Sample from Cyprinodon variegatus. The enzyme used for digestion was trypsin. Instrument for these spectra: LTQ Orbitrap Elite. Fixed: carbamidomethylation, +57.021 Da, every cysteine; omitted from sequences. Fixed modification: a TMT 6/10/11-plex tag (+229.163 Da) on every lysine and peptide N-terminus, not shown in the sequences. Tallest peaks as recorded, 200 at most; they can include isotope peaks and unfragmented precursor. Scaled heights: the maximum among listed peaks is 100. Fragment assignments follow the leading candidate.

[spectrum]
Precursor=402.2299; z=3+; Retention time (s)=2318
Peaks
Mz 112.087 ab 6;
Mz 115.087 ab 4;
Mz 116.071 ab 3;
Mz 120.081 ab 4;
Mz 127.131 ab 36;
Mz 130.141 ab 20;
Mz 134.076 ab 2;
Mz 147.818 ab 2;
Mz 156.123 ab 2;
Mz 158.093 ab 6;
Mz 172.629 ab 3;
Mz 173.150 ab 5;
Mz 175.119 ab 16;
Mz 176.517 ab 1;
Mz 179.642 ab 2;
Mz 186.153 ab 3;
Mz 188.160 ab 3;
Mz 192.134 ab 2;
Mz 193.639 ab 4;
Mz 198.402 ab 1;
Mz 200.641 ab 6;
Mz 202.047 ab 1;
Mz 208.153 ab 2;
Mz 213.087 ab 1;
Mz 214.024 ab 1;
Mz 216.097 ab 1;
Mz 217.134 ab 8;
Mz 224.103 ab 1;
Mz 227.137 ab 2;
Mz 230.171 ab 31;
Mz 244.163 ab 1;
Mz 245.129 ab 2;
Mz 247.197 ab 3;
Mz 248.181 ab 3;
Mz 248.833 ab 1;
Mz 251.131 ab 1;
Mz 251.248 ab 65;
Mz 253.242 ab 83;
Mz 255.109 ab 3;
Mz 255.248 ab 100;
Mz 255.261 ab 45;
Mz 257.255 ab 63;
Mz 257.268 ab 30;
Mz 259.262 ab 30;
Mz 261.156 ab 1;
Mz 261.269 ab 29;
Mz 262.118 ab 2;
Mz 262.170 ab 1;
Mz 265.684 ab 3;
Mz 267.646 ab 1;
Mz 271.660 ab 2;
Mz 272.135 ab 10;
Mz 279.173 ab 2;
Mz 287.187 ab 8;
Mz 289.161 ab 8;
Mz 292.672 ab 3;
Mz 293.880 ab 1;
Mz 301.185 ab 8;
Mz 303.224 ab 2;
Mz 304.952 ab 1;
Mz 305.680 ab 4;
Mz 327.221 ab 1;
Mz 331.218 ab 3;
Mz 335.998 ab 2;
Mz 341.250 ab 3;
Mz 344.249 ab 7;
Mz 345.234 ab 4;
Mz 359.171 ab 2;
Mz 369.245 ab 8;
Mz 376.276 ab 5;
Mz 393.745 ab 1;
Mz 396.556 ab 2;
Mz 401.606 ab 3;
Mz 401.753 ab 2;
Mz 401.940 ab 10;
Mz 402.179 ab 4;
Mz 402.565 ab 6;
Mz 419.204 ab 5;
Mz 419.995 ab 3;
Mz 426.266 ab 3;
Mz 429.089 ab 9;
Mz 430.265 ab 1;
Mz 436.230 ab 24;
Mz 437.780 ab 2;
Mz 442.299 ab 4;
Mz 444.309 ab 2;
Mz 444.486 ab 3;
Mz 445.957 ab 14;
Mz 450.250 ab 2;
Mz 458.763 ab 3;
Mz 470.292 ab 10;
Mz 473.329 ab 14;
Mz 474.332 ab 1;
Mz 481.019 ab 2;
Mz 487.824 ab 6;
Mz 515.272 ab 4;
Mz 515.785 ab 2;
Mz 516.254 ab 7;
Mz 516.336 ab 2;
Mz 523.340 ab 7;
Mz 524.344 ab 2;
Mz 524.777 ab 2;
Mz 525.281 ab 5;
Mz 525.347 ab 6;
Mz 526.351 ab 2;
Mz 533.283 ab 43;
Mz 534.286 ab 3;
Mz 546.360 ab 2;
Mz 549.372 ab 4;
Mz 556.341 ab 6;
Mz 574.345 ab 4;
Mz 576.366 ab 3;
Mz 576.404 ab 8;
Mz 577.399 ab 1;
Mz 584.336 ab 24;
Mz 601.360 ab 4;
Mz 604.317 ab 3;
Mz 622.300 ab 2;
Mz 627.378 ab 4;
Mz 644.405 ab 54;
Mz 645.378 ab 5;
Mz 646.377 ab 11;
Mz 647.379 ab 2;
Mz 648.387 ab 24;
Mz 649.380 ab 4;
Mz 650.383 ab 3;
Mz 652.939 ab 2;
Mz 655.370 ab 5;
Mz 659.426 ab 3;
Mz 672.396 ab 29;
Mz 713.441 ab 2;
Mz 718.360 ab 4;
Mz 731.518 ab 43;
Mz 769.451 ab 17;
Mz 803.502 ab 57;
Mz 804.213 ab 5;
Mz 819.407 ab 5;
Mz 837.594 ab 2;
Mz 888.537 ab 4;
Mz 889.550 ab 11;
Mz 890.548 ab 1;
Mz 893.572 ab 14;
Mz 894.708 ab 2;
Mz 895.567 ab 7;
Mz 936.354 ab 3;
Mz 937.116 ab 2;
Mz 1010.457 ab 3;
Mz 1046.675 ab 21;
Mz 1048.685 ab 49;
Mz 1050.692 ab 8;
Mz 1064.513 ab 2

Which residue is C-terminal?
Residue: arginine (R).

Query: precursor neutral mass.
First m/z − 1.00728, then × 3: 1203.668 Da.

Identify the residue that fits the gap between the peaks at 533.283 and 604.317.
Gap: 71.034 | Match: alanine (A) | Residue mass: 71.037

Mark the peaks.
175.119 (y1 +R) | 289.161 (y2 +N) | 436.230 (y3 +F) | 533.283 (y4 +P) | 604.317 (y5 +A) | 718.360 (y6 +N) | 819.407 (y7 +T) | 193.639 (b1++ +R) | 244.163 (b2++ +T) | 601.360 (b3 +N) | 301.185 (b3++) | 672.396 (b4 +A) | 769.451 (b5 +P) | 458.763 (b6++ +F) | 515.785 (b7++ +N) | 158.093 (y1-NH3) | 272.135 (y2-NH3) | 419.204 (y3-NH3) | 515.272 (y4-H2O) | 516.254 (y4-NH3) | 470.292 (b2-NH3) | 584.336 (b3-NH3) | 292.672 (b3-NH3++) | 655.370 (b4-NH3) | 450.250 (b6-NH3++) | 644.405 (a4) | 396.556 (prec-NH3+++) | 112.087 (Imm-R-NH3) | 120.081 (Imm-F) | 230.171 (whole tag) | 127.131 (reporter) | 130.141 (reporter) | 534.286 (y4 M+1)

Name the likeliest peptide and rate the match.
RTNAPFNR [0.99]

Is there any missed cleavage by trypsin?
The number of missed sites is 1: after R1.

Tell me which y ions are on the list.
y1, y2, y3, y4, y5, y6 and y7.

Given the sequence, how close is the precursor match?
The expected m/z is 402.2298, making the error +0.3 ppm.

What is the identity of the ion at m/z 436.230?
m/z 436.230 corresponds to y3, i.e. the last 3 residues (FNR), charge 1+.